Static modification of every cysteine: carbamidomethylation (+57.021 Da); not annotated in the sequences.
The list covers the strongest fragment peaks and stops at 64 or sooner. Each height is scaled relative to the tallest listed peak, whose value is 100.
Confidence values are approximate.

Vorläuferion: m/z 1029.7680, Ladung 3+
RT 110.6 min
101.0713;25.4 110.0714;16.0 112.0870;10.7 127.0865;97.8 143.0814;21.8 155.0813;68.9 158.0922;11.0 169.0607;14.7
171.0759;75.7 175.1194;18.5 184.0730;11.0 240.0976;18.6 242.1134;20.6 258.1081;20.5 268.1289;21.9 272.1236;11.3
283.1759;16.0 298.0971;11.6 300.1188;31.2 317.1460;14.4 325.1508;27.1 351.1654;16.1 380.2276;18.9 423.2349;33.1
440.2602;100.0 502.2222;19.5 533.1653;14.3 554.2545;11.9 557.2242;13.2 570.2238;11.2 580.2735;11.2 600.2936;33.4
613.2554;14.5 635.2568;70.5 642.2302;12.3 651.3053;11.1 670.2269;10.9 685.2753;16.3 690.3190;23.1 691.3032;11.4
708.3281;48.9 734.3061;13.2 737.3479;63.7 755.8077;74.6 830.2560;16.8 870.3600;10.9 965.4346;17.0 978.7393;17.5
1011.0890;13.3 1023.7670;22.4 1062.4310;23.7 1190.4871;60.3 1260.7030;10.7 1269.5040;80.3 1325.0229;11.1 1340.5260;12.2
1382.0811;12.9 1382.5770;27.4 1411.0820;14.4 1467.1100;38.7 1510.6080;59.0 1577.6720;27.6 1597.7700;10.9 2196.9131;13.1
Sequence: GPP(+15.99)GPTGQP(+15.99)GSP(+15.99)GEQGQP(+15.99)GAP(+15.99)GSCDHCPPAR
Certainty: 40%
Measured neutral mass: 3086.282 Da
Marked peaks:
- 101.07: Imm-Q
- 110.07: Imm-H
- 112.09: Imm-R-NH3
- 127.09: a2
- 143.08: internal-P(+15.99)G-CO
- 155.08: b2
- 158.09: y1-NH3
- 171.08: internal-P(+15.99)G
- 175.12: y1
- 240.10: internal-EQ-H2O
- 242.11: internal-QP(+15.99)
- 258.11: internal-EQ
- 268.13: b3
- 298.10: internal-HC
- 300.12: internal-P(+15.99)GE
- 325.15: b4
- 423.23: y4-NH3
- 440.26: y4
- 533.17: internal-P(+15.99)GSCD
- 554.25: internal-P(+15.99)GPTGQ
- 570.22: y10-NH3^2+
- 580.27: b7
- 600.29: y5
- 613.26: internal-P(+15.99)GEQGQ
- 635.26: y11^2+
- 670.23: internal-P(+15.99)GSCDH
- 690.32: b8-H2O
- 691.30: b8-NH3
- 708.33: b8
- 737.35: y6
- 755.81: y14^2+
- 965.43: b11
- 1023.77: p-H2O^3+
- 1190.49: y23^2+
- 1269.50: y11
- 1325.02: y26-NH3^2+
- 1340.53: y12
- 1382.08: y27^2+
- 1382.58: y27^2+ M+1
- 1467.11: y29^2+
- 1510.61: y14
- 1577.67: b17

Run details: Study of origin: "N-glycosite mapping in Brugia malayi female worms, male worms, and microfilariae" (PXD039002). Sampled organism(s): Brugia malayi. Recorded for this sample: material: whole worms; time: adult male; treatment: PNGase F deglycosylation in 18O water; extract: total tryptic peptides (no enrichment). Enzyme: trypsin. Data acquired on Q Exactive.